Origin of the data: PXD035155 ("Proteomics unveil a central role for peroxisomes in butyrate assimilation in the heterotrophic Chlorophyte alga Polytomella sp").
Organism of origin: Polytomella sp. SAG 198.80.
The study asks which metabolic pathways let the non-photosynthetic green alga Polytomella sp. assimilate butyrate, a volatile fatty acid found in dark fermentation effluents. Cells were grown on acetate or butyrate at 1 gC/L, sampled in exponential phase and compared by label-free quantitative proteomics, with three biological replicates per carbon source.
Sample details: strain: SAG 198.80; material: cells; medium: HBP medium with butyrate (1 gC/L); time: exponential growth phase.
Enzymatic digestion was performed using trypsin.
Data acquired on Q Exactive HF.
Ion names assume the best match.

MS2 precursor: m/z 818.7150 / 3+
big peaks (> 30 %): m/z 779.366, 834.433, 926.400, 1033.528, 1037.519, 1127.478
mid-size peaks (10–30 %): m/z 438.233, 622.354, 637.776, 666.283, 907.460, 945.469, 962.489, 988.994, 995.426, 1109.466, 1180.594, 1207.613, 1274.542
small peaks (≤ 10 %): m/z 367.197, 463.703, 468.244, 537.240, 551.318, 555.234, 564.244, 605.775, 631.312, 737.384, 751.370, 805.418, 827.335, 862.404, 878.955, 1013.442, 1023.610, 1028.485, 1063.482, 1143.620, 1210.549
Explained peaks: 367.20 (y3) | 438.23 (y4) | 463.70 (b8^2) | 468.24 (internal PDALA) | 537.24 (b5) | 551.32 (y5) | 555.23 (b10-H2O^2) | 564.24 (b10^2) | 622.35 (y6) | 637.78 (b11^2) | 666.28 (b6) | 737.38 (y7) | 751.37 (a7) | 779.37 (b7) | 834.43 (y8) | 862.40 (b8-CH4SO) | 926.40 (b8) | 945.47 (y9-NH3) | 962.49 (y9) | 995.43 (b9-H2O) | 1013.44 (b9) | 1033.53 (y10) | 1063.48 (b10-CH4SO) | 1109.47 (b10-H2O) | 1127.48 (b10) | 1180.59 (y11) | 1210.55 (b11-CH4SO) | 1274.54 (b11)
Candidate: VANHDELM(ox)SNFFAQPDALAYGK (firm)
Modifications: oxidation on M8; Molecular formula: C109H160N28O35S; Precursor mass error: -3.7 ppm; Cleavages seen: 15 of 21; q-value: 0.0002; Precursor neutral mass: 2453.123 Da